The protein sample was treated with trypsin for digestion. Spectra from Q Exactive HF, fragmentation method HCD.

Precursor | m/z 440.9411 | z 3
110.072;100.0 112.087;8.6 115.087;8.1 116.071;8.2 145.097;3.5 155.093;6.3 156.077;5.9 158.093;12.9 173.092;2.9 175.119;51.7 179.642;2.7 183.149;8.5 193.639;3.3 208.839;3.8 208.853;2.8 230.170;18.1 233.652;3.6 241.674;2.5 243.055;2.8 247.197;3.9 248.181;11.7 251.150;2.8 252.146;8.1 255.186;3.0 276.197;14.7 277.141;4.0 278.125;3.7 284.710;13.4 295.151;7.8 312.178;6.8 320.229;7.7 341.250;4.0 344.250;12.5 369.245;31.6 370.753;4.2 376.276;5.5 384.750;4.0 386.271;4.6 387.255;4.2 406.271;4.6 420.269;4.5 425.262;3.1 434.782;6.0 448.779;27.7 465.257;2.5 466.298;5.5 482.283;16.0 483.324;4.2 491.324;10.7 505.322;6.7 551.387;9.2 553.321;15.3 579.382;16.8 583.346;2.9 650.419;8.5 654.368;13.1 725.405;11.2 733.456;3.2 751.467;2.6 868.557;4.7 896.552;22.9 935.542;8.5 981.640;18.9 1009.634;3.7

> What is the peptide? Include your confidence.
[TMT6plex]-RPIATAGLHR, 0.99

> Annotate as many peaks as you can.
y1 175.12, y2 312.18, y3 425.26, y4 482.28, y5 553.32, y6 654.37, y7 725.41, y9 935.54, b1 386.27, b1++ 193.64, b2 483.32, b5++ 384.75, b6++ 420.27, b7 896.55, b7++ 448.78, b8 1009.63, b8++ 505.32, y1-NH3 158.09, y2-NH3 295.15, y4-NH3 465.26, b2-NH3 466.30, b2-NH3++ 233.65, b3-NH3 579.38, b4-NH3 650.42, b5-NH3 751.47, a7 868.56, a8 981.64, int(AT-CO) 145.10, int(AT) 173.09, int(LH) 251.15, Imm-H 110.07, Imm-R-NH3 112.09, cleaved tag 230.17